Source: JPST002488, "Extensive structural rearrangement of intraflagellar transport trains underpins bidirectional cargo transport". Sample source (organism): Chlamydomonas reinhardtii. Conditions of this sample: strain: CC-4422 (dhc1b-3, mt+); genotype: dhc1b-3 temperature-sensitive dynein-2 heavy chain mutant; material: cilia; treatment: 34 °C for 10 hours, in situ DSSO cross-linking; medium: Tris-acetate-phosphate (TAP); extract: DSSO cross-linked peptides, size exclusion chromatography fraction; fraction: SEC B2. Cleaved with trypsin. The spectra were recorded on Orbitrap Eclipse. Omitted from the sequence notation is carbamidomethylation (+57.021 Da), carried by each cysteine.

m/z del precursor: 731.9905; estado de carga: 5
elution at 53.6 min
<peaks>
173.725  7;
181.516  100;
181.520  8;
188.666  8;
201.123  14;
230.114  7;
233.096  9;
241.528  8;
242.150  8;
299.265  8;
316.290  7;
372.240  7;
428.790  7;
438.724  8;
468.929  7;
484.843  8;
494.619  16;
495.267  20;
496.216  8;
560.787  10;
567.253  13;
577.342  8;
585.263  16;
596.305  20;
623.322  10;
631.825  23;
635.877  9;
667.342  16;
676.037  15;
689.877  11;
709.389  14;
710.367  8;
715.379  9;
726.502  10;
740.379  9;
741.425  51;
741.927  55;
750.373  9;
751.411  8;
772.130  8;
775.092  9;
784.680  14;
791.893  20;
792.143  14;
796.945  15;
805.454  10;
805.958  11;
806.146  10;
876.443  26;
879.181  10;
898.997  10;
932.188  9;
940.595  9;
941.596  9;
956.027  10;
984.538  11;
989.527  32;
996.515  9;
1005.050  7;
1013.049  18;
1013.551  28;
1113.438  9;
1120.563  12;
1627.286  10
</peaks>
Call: RSSTITTELMAAAAGAVGGGMLQPNTQTPVTLLNKR
Probability correct: 0.90
Modified residues: none
Calculated mass: 3654.9185 Da
Precursor mass error: -0.7 ppm
Explained intensity: 47%
Bonds covered: 14 of 35
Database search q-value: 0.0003
Organism: Chlamydomonas reinhardtii
Observed mass: 3654.916 Da
Order not fixed by the main ion series: R1-E8, G15-V17, G20-L22, P24-N25, T26-T28, P29-R36
Peak labels:
<peaks>
173.725  7 "?";
181.516  100 "?";
181.520  8 "?";
188.666  8 "?";
201.123  14 "?";
230.114  7 "?";
233.096  9 "?";
241.528  8 "?";
242.150  8 "?";
299.265  8 "?";
316.290  7 "?";
372.240  7 "?";
428.790  7 "?";
438.724  8 "b8²⁺";
468.929  7 "?";
484.843  8 "?";
494.619  16 "y13³⁺";
495.267  20 "b9²⁺";
496.216  8 "?";
560.787  10 "b10²⁺";
567.253  13 "?";
577.342  8 "?";
585.263  16 "?";
596.305  20 "b11²⁺";
623.322  10 "?";
631.825  23 "b12²⁺";
635.877  9 "y11²⁺";
667.342  16 "b13²⁺";
676.037  15 "?";
689.877  11 "?";
709.389  14 "?";
710.367  8 "?";
715.379  9 "?";
726.502  10 "?";
740.379  9 "?";
741.425  51 "y13²⁺";
741.927  55 "y13²⁺ isotope";
750.373  9 "?";
751.411  8 "y22³⁺";
772.130  8 "?";
775.092  9 "y23³⁺";
784.680  14 "?";
791.893  20 "?";
792.143  14 "?";
796.945  15 "y14-NH3²⁺";
805.454  10 "y14²⁺";
805.958  11 "y14²⁺ isotope";
806.146  10 "?";
876.443  26 "b8";
879.181  10 "?";
898.997  10 "?";
932.188  9 "?";
940.595  9 "y8";
941.596  9 "y8 isotope";
956.027  10 "y17²⁺";
984.538  11 "y18²⁺";
989.527  32 "b9";
996.515  9 "?";
1005.050  7 "?";
1013.049  18 "y19²⁺";
1013.551  28 "y19²⁺ isotope";
1113.438  9 "?";
1120.563  12 "b10";
1627.286  10 "?"
</peaks>